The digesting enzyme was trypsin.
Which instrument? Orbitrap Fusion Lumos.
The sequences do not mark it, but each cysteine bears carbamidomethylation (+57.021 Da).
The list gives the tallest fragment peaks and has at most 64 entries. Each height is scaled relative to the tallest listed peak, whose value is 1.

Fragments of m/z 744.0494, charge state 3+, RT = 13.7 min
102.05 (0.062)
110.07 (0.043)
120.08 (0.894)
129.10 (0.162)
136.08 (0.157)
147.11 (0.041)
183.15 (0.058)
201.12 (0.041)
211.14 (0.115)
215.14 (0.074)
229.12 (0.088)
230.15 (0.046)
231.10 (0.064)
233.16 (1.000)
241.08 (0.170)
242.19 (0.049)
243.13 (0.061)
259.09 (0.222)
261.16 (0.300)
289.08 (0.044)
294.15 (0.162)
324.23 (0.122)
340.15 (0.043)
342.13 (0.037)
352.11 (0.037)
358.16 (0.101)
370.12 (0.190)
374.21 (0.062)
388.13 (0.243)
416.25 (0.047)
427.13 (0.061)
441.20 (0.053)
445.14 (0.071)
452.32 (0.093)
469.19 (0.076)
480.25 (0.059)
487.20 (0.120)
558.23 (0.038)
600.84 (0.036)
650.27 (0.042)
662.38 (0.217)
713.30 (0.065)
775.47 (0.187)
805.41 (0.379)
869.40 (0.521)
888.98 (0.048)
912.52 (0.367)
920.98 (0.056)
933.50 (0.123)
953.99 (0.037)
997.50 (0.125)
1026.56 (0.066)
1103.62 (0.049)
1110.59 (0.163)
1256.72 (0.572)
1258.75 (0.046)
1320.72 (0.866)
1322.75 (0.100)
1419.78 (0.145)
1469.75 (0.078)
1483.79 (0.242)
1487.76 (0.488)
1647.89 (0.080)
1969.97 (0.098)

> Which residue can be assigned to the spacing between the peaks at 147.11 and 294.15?
Taking the difference yields 147.04, in agreement with methionine (M) with oxidation, residue mass 147.04.

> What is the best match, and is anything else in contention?
  FLEEEVYPLLKPYESVM(ox)K (prob. 99%)

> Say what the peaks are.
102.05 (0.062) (E immonium)
110.07 (0.043) (?)
120.08 (0.894) (F immonium)
129.10 (0.162) (y1-18)
136.08 (0.157) (Y immonium)
147.11 (0.041) (y1)
183.15 (0.058) (internal PL-28)
201.12 (0.041) (internal EV-28)
211.14 (0.115) (internal PL)
215.14 (0.074) (internal LE-28)
229.12 (0.088) (internal EV)
230.15 (0.046) (y2-64)
231.10 (0.064) (internal EE-28)
233.16 (1.000) (a2)
241.08 (0.170) (internal EE-18)
242.19 (0.049) (internal LK)
243.13 (0.061) (internal LE)
259.09 (0.222) (internal EE)
261.16 (0.300) (b2)
289.08 (0.044) (?)
294.15 (0.162) (y2)
324.23 (0.122) (internal PLL)
340.15 (0.043) (?)
342.13 (0.037) (?)
352.11 (0.037) (?)
358.16 (0.101) (internal EEV)
370.12 (0.190) (internal EEE-18)
374.21 (0.062) (internal YPL)
388.13 (0.243) (internal EEE)
416.25 (0.047) (y4-64)
427.13 (0.061) (?)
441.20 (0.053) (?)
445.14 (0.071) (?)
452.32 (0.093) (internal PLLK)
469.19 (0.076) (?)
480.25 (0.059) (y4)
487.20 (0.120) (internal EEEV)
558.23 (0.038) (?)
600.84 (0.036) (?)
650.27 (0.042) (?)
662.38 (0.217) (?)
713.30 (0.065) (?)
775.47 (0.187) (?)
805.41 (0.379) (y7-64)
869.40 (0.521) (y7)
888.98 (0.048) (?)
912.52 (0.367) (?)
920.98 (0.056) (y15^2+)
933.50 (0.123) (y8-64)
953.99 (0.037) (?)
997.50 (0.125) (y8)
1026.56 (0.066) (?)
1103.62 (0.049) (?)
1110.59 (0.163) (y9)
1256.72 (0.572) (y11-64)
1258.75 (0.046) (?)
1320.72 (0.866) (y11)
1322.75 (0.100) (?)
1419.78 (0.145) (y12-64)
1469.75 (0.078) (?)
1483.79 (0.242) (y12)
1487.76 (0.488) (?)
1647.89 (0.080) (y14-64)
1969.97 (0.098) (y16)

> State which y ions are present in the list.
y1, y2, y4, y7, y8, y9, y11, y12, y15 and y16.

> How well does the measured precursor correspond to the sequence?
Expected m/z 744.0499; deviation -0.7 ppm.